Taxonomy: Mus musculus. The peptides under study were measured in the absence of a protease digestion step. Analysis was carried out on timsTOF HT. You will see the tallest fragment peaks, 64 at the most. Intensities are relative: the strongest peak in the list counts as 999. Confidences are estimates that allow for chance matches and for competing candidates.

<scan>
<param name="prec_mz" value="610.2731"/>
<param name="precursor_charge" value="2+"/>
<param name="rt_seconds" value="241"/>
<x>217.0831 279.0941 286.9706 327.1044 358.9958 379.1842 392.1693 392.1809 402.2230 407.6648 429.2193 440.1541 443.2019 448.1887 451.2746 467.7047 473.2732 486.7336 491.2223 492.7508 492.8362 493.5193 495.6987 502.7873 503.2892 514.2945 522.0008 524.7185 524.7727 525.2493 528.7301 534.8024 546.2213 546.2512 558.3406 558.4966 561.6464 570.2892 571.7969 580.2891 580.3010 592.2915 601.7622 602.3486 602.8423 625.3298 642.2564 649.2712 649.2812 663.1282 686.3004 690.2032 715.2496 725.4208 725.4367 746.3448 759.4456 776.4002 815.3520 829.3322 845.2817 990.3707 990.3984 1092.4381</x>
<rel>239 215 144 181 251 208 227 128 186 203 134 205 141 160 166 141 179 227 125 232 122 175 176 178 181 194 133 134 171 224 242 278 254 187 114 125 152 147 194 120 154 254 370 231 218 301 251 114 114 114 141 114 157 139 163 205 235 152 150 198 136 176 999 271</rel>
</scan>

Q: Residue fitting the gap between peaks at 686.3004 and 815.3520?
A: Subtraction gives 129.0516, which matches the residue mass of glutamate (E) (129.0426).

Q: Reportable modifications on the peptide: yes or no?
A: No, none to report.

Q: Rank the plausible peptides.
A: KTPEDDEEEK - 99%

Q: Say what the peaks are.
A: 990.40 y8, 601.76 precursor-NH3++, 546.22 y9++, 495.70 y8++, 815.35 b7, 686.30 b6, 649.27 y5

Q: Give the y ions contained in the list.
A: y5, y8 and y9.

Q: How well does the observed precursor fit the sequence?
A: theoretical_mz=610.2699; error=+5.3 ppm.

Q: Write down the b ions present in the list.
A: b6 and b7.

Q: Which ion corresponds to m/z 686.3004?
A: m/z: 686.3004 | Ion: b6 | Description: the first 6 residues (KTPEDD), charge 1+